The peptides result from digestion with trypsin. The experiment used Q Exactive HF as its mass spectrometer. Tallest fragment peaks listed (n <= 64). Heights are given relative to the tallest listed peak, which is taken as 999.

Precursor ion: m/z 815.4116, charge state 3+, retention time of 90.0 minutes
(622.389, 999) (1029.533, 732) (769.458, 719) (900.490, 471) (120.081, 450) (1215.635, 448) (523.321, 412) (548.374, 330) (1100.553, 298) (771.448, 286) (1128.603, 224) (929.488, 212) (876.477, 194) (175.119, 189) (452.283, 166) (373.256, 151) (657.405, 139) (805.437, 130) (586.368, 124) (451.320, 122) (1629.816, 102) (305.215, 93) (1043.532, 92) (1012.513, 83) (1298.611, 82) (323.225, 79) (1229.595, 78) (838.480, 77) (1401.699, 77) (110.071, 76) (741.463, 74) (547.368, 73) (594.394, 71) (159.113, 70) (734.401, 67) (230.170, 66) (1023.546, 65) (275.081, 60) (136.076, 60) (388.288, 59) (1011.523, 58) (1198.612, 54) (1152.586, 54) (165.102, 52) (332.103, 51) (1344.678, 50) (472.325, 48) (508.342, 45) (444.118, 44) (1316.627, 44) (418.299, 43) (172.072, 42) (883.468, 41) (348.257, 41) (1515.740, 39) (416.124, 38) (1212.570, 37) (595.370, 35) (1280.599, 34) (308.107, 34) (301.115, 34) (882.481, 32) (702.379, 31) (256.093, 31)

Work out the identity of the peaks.
y1 +R 175.119, y3 +VV 373.256, y4 +V 472.325, y5 +N 586.368, y6 +A 657.405, y7 +N 771.448, y8 +E 900.490, y9 +E 1029.533, y10 +V 1128.603, y11 +S 1215.635, y12 +E 1344.678, y13 +G 1401.699, y14 +N 1515.740, b1 +[TMTpro]-F 452.283, b2 +A 523.321, b3 +V 622.389, b4 +F 769.458, b5 +C[Carbamidomethyl] 929.488, b6 +N 1043.532, b7 +G 1100.553, b8 +E 1229.595, b9 +S 1316.627, y8-H2O 882.481, y8-NH3 883.468, y9-H2O 1011.523, y9-NH3 1012.513, y11-NH3 1198.612, b8-NH3 1212.570, b9-H2O 1298.611, a3 594.394, a4 741.463, internal NG 172.072, internal C[Carbamidomethyl]N 275.081, internal NGE 301.115, internal FC[Carbamidomethyl] 308.107, internal C[Carbamidomethyl]NG 332.103, imm. F 120.081, intact tag 305.215

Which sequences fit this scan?
[TMTpro]-FAVFC[Carbamidomethyl]NGESVEENANVVVR
Estimated confidence: very strong

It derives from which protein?
Ryanodine receptor 2 (Ryr2, B0LPN4), residues 2296 to 2314.